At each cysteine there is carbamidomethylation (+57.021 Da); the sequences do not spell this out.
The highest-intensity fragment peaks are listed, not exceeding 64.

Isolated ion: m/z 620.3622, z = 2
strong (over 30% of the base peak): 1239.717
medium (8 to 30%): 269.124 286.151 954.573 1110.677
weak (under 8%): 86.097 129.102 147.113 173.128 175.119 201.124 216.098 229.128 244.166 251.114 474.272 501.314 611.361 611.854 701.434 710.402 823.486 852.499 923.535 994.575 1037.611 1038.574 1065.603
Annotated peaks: 175.119: y1 +R | 501.314: y5 | 701.434: y7 +TV | 954.573: y10 +PGV | 1110.677: y11 +R | 286.151: b2 +ER | 852.499: b8 | 923.535: b9 +A | 994.575: b10 +A | 1065.603: b11 +A | 229.128: y2-NH3 | 269.124: b2-NH3 | 1037.611: a11 | 611.361: prec-H2O++ | 611.854: prec-NH3++ | 1239.717: prec | 86.097: immonium L/I
Putative peptide: ERPGVTVIAAAR
Chance of being right: 0.99
PTMs: none; Molecular formula: C53H94N18O16; Explained intensity: 87%; Backbone bonds with an ion: 8 of 11; Termini: one end was not made by the enzyme

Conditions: Sample organism: Verticillium dahliae JR2. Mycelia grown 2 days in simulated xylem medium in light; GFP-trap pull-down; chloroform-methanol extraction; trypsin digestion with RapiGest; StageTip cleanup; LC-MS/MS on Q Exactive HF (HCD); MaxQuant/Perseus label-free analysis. Conditions of this sample: strain: JR2; material: mycelium; medium: simulated xylem medium; time: 2 days; extract: GFP pull-down eluate. The digest was prepared with trypsin. The instrument was Q Exactive HF. Peaks come from MaxQuant's processed lists, in which most multiply charged fragments are given as 1+.